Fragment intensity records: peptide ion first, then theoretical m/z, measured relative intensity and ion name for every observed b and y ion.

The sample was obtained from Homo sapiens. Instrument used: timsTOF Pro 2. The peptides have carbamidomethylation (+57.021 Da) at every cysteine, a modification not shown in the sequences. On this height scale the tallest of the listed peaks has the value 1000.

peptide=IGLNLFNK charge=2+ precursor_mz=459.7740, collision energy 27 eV
261.1557; 187 <y2+>
398.2398; 124 <b4+>
408.2242; 178 <y3+>
511.3239; 124 <b5+>
521.3082; 148 <y4+>
635.3511; 293 <y5+>
748.4352; 292 <y6+>
772.4352; 79 <b7+>
805.4567; 1000 <y7+>

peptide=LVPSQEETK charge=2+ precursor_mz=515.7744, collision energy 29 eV
248.1605; 120 <y2+>
377.2031; 115 <y3+>
506.2457; 55 <y4+>
634.3043; 118 <y5+>
721.3363; 384 <y6+>
818.3890; 1000 <y7+>
917.4575; 52 <y8+>

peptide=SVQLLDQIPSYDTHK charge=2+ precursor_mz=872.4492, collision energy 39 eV
315.1663; 485 <b3+>
428.2504; 248 <b4+>
541.3344; 594 <b5+>
656.3614; 703 <b6+>
750.3417; 535 <y6+>
784.4199; 475 <b7+>
847.3945; 1000 <y7+>
897.5040; 475 <b8+>
960.4785; 653 <y8+>
1203.5641; 317 <y10+>

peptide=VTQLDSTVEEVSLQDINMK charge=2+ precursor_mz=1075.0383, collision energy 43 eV
329.1819; 782 <b3+>
392.1962; 872 <y3+>
442.2660; 769 <b4+>
505.2803; 769 <y4+>
557.2930; 769 <b5+>
620.3073; 1000 <y5+>
644.3250; 385 <b6+>
745.3727; 333 <b7+>
748.3658; 167 <y6+>
844.4411; 128 <b8+>
861.4499; 128 <y7+>
948.4819; 808 <y8+>
973.4836; 359 <b9+>
1047.5503; 654 <y9+>
1102.5262; 436 <b10+>
1176.5929; 461 <y10+>
1201.5947; 680 <b11+>
1288.6267; 474 <b12+>
1305.6355; 590 <y11+>
1401.7108; 321 <b13+>
1404.7039; 372 <y12+>
1505.7516; 641 <y13+>
1529.7693; 141 <b14+>
1592.7836; 885 <y14+>

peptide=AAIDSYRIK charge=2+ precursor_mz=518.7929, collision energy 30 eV
256.1656; 110 <b3+>
371.1925; 88 <b4+>
416.2980; 170 <y3+>
579.3613; 178 <y4+>
621.2878; 62 <b6+>
666.3933; 445 <y5+>
777.3890; 158 <b7+>
781.4203; 1000 <y6+>
890.4730; 22 <b8+>
894.5043; 543 <y7+>
965.5414; 180 <y8+>

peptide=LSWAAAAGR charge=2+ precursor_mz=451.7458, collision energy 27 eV
374.2146; 679 <y4+>
387.2027; 447 <b3+>
445.2518; 759 <y5+>
516.2889; 1000 <y6+>
702.3682; 509 <y7+>
789.4002; 509 <y8+>

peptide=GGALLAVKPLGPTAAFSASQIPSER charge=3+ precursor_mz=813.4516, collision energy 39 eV
299.1714; 332 <b4+>
304.1616; 155 <y2+>
391.1936; 187 <y3+>
408.7141; 123 <y7++>
412.2554; 361 <b5+>
483.2926; 201 <b6+>
488.2463; 1000 <y4+>
561.2829; 157 <y10++>
582.3610; 523 <b7+>
588.3610; 170 <b13++>
596.8015; 155 <y11++>
601.3304; 133 <y5+>
623.8795; 177 <b14++>
632.3200; 128 <y12++>
659.3981; 415 <b15++>
710.4559; 142 <b8+>
729.3890; 455 <y6+>
731.3702; 49 <y14++>
732.9323; 192 <b16++>
776.4483; 211 <b17++>
807.5087; 25 <b9+>
816.4210; 199 <y7+>
816.4230; 420 <y16++>
855.4829; 160 <b19++>
864.9494; 209 <y17++>
887.4581; 578 <y8+>
919.5121; 64 <b20++>
920.5928; 93 <b10+>
928.9969; 138 <y18++>
974.4902; 656 <y9+>
976.0542; 147 <b21++>
977.6143; 167 <b11+>
978.5311; 162 <y19++>
1014.0496; 197 <y20++>
1070.5917; 155 <y21++>
1074.6670; 103 <b12+>
1121.5586; 260 <y10+>
1132.6179; 115 <b24++>
1175.7147; 54 <b13+>
1192.5957; 93 <y11+>
1246.7518; 246 <b14+>
1263.6328; 147 <y12+>
1317.7889; 160 <b15+>
1461.7333; 54 <y14+>

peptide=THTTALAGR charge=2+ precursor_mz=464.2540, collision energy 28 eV
239.1139; 207 <b2+>
303.1775; 117 <y3+>
340.1616; 86 <b3+>
416.2616; 34 <y4+>
487.2987; 81 <y5+>
512.2463; 139 <b5+>
588.3464; 279 <y6+>
689.3940; 1000 <y7+>
753.3890; 30 <b8+>

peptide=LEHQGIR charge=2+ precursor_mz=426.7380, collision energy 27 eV
345.2245; 490 <y3+>
380.1928; 318 <b3+>
473.2831; 1000 <y4+>
508.2514; 176 <b4+>
565.2729; 372 <b5+>
610.3420; 858 <y5+>
678.3569; 268 <b6+>
739.3846; 728 <y6+>